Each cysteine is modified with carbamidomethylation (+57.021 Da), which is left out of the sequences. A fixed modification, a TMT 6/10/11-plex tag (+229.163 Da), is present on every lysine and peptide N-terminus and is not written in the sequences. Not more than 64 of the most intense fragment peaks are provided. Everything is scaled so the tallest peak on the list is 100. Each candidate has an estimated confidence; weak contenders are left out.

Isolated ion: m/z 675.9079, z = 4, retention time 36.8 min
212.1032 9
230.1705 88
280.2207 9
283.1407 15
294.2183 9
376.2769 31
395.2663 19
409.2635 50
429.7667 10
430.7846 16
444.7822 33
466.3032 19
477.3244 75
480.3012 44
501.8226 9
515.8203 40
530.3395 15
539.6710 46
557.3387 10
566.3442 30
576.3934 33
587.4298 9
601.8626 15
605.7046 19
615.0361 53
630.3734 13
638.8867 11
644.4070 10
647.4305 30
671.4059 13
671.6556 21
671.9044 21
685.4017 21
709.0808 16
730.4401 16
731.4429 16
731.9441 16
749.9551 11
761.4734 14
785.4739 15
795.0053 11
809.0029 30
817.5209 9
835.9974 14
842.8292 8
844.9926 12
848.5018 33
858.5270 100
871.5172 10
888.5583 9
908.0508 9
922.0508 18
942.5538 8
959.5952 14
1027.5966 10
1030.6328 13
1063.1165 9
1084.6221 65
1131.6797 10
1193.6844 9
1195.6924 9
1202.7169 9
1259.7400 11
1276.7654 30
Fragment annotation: 858.5270: y6, 230.1705: intact tag, 477.3244: y2, 1084.6221: y8, 615.0361: b12^3+, 409.2635: b3^2+, 539.6710: b10^3+, 480.3012: b5^2+, 515.8203: b6^2+, 576.3934: y3, 444.7822: b4^2+, 376.2769: y1, 566.3442: b7^2+, 809.0029: b10^2+, 647.4305: y4, 685.4017: b14^3+, 671.6556: p-NH3^4+, 671.9044: p-NH3^4+ M+1, 922.0508: b12^2+, 709.0808: b15^3+, 601.8626: b8^2+, 283.1407: internal-PNA, 785.4739: y11^2+, 761.4734: y5, 835.9974: y12^2+, 959.5952: b5, 630.3734: b9^2+, 1030.6328: b6, 671.4059: p-H2O^4+, 749.9551: y10^2+, 1259.7400: b9, 429.7667: y6^2+, 1027.5966: b14^2+, 1131.6797: b7, 871.5172: y13^2+, 557.3387: b7-H2O^2+, 587.4298: b1, 1063.1165: b15^2+, 817.5209: b3, 212.1032: internal-PN, 1202.7169: b8, 294.2183: b1^2+, 888.5583: b4, 942.5538: y15^2+
Rank 1: KTEAAATAGKPEPNAVTK - 99%
PTMs: only the fixed ones | Elemental formula: C108[13C]16H210N26[15N]4O35 | Mass error: +1.2 ppm | Intensity explained: 79% | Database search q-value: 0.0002 | Residues whose order the peaks leave open: T2-E3, P11-E12

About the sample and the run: The sample derives from Cricetulus griseus. Sample details: tmt channels: CHO-K1-IgG cells, CHL-YN-IgG cells, lung tissue (triplicates); fraction: 12. Cleaved with trypsin. Instrument used: Orbitrap Fusion Lumos. Fragmentation used: HCD.